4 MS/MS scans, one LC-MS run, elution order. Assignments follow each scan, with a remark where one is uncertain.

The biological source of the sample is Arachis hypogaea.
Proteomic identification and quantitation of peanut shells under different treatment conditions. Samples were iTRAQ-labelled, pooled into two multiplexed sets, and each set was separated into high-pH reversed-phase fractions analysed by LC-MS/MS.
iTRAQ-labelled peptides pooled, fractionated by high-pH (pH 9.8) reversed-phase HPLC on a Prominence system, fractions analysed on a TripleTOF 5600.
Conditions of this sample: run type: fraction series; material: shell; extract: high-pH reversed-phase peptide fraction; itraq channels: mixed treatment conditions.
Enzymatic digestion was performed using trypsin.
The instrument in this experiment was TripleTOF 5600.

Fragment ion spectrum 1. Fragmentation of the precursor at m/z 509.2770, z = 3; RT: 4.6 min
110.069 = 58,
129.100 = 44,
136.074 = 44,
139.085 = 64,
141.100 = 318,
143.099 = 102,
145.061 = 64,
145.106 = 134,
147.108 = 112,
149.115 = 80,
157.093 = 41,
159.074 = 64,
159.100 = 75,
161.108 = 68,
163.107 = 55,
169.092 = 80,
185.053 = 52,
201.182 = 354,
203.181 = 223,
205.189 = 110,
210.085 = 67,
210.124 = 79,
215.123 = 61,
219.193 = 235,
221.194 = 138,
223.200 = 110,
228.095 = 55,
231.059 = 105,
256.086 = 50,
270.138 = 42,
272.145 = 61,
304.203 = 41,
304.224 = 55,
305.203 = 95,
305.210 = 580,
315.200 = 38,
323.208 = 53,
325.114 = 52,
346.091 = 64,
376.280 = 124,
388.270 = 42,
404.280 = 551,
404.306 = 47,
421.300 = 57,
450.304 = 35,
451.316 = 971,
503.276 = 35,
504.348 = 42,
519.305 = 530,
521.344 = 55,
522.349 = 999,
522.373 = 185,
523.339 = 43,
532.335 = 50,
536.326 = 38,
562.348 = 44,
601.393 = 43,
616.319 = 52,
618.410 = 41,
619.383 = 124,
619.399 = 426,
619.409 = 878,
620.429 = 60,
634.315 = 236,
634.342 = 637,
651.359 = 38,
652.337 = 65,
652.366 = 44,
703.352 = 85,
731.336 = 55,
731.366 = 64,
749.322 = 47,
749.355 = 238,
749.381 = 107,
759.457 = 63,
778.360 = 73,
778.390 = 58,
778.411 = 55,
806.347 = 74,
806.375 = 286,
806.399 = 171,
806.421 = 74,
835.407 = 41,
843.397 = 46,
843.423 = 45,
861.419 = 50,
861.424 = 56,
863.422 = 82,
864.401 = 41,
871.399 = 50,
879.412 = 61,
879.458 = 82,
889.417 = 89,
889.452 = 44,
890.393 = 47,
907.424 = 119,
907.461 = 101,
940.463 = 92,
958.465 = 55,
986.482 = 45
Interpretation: unidentified

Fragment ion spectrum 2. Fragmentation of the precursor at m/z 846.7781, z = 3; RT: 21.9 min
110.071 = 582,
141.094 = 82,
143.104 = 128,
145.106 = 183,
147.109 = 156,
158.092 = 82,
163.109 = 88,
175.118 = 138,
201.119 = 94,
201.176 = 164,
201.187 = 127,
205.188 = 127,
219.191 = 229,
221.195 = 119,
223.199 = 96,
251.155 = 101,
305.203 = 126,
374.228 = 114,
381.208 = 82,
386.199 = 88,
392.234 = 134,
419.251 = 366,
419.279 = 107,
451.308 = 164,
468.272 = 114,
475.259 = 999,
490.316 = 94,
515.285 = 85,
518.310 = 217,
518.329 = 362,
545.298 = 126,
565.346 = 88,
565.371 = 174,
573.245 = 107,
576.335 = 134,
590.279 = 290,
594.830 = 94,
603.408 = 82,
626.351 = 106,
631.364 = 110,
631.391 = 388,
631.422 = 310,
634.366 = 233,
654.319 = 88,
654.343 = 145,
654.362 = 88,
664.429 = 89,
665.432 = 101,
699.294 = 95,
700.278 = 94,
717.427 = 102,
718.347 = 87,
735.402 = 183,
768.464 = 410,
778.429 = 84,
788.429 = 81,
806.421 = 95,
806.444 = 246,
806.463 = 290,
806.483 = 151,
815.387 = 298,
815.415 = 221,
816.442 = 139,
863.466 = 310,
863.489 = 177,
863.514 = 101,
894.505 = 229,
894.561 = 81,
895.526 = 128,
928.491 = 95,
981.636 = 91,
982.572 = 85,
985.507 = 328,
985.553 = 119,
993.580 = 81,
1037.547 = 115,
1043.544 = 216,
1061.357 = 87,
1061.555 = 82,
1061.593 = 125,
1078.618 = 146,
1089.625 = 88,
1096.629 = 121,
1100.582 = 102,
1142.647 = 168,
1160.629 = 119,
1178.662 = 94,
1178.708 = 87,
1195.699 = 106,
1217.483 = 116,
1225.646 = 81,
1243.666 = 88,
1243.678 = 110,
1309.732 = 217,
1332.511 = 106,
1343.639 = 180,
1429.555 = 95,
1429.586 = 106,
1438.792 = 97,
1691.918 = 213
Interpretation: no confident match

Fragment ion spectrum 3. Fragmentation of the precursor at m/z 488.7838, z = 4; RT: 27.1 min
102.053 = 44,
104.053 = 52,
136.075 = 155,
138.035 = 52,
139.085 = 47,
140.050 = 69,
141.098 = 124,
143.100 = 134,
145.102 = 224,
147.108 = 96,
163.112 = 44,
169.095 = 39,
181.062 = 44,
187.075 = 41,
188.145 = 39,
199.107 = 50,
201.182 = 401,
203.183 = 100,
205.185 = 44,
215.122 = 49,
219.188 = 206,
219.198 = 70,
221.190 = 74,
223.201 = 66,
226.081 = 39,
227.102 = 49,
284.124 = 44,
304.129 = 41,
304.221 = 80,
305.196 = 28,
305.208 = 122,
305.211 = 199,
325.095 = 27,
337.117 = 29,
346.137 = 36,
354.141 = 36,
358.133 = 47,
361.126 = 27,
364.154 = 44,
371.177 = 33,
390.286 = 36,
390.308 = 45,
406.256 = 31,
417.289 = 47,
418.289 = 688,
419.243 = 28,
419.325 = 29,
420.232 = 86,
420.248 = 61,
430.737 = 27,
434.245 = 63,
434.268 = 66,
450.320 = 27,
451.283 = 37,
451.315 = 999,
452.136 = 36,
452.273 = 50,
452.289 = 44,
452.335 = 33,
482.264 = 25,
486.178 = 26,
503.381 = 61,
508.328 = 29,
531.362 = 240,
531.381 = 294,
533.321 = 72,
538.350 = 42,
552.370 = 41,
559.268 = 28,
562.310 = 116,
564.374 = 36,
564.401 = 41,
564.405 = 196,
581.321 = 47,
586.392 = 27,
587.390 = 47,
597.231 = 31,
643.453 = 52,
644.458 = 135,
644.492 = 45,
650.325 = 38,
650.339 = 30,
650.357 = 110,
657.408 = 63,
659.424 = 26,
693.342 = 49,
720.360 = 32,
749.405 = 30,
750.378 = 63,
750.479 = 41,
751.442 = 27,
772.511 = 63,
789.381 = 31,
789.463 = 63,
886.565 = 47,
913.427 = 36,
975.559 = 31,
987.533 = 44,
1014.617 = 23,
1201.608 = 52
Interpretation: [iTRAQ8plex]-IILQNFM[Oxidation]YGTK[iTRAQ8plex], 0.40 or [iTRAQ8plex]-ILLQNFM[Oxidation]YGTK[iTRAQ8plex], 0.40
Annotation (first sequence): y1 451.32 | b1 418.29 | b2 531.38 | intact tag 305.21 | Imm-Y 136.08 | b3 644.46 | b4 772.51 | a2 503.38 | Imm-M 104.05 | b5 886.57 | a1 390.31 | y2 552.37 | y3++ 305.20

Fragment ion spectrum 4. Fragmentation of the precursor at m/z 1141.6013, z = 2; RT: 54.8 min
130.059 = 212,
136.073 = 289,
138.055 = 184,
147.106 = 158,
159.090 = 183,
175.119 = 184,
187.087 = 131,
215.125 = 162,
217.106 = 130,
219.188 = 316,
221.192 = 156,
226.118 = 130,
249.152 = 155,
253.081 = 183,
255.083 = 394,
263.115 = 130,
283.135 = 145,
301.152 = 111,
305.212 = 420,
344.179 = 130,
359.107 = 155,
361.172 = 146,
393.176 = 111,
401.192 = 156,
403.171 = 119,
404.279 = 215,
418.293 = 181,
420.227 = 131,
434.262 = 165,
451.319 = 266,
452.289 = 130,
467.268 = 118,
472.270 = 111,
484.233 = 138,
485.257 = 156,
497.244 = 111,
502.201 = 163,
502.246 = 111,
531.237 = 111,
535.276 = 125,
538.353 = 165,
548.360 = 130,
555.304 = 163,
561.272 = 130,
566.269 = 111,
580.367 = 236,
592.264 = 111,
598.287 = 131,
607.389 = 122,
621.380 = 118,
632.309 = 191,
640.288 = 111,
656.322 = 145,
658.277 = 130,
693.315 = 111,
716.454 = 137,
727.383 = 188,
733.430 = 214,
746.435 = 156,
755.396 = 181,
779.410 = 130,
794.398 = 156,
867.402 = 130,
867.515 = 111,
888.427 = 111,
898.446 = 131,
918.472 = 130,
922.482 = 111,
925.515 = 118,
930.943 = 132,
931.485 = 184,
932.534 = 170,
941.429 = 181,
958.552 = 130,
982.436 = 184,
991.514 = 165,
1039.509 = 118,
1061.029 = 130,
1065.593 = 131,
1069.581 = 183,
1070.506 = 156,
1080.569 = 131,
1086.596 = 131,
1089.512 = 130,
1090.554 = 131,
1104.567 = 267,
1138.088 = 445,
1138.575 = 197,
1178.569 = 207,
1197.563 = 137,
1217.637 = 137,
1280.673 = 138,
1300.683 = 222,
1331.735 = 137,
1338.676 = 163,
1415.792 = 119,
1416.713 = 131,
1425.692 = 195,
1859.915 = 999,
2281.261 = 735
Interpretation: unidentified